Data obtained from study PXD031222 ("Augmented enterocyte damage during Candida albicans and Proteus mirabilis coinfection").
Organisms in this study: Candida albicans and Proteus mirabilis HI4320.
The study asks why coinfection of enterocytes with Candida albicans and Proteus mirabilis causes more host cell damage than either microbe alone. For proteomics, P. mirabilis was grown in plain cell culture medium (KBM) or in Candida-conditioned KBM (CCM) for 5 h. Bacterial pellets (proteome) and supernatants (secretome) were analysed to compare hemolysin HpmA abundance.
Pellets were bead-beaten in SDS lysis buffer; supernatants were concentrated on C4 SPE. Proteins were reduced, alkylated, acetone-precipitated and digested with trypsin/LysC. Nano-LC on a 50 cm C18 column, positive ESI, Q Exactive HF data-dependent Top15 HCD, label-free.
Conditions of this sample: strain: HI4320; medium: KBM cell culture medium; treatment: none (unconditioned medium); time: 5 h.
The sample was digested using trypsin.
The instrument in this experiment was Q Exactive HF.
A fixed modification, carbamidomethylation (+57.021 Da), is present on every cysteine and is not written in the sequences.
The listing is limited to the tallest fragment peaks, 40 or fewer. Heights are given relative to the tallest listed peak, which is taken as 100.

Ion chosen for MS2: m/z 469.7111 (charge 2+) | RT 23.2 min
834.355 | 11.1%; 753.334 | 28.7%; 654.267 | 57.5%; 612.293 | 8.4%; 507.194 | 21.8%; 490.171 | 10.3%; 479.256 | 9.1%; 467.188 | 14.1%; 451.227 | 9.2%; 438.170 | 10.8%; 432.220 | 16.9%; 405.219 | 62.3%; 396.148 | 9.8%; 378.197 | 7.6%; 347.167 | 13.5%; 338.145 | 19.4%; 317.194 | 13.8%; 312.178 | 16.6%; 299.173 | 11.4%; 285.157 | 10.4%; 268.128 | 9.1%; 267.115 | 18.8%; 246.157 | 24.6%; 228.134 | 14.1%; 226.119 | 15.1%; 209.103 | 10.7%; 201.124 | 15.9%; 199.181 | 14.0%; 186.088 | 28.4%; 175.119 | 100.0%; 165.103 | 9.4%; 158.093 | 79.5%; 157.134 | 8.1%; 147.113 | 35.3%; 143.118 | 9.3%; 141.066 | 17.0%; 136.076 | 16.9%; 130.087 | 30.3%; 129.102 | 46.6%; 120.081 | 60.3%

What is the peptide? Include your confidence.
#1 NAVFCGDR, probability 0.99

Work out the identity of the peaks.
175.12 (y1), 158.09 (a2), 120.08 (Imm-F), 654.27 (y5), 753.33 (y6), 186.09 (b2), 507.19 (y4), 432.22 (b4), 347.17 (y3), 285.16 (b3), 490.17 (y4-NH3), 268.13 (b3-NH3)

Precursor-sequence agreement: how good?
theoretical_mz=469.7111; error=0.0 ppm.

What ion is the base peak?
The peak at m/z 175.119 is assigned to y1, which represents the last residue (R), charge 1+.

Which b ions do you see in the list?
b2, b3 and b4.